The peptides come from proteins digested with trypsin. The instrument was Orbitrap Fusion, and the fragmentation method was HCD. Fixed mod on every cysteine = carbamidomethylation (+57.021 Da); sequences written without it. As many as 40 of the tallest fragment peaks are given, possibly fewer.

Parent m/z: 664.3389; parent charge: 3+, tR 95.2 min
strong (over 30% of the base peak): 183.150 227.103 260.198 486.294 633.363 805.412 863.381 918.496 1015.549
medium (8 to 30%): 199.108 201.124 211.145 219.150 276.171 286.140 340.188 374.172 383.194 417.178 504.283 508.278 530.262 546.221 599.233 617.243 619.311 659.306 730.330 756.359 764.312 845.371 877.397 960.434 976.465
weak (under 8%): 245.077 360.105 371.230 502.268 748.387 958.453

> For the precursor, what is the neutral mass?
1989.995 Da, from (m/z − 1.00728) × 3.

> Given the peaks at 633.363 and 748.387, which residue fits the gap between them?
The gap equals 115.024 and corresponds to aspartate (D), which has a residue mass of 115.027.

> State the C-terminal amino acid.
K, lysine.

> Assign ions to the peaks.
260.198 = y2, 486.294 = y4, 633.363 = y5, 748.387 = y6, 805.412 = y7, 918.496 = y8, 1015.549 = y9, 508.278 = y9^2, 504.283 = b4, 619.311 = b5, 863.381 = b7, 976.465 = b8, 371.230 = y3-H2O, 845.371 = b7-H2O, 958.453 = b8-H2O, 219.150 = a2, 183.150 = internal LP-CO, 199.108 = internal PE-CO, 211.145 = internal LP, 227.103 = internal PE, 245.077 = internal ED, 276.171 = internal FK, 286.140 = internal IGD, 340.188 = internal PEI, 360.105 = internal DED, 374.172 = internal FPE, 383.194 = internal PIGD, 417.178 = internal GDFP, 530.262 = internal PIGDF

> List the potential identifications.
VFKEDEDLPIGDFPEIK, firm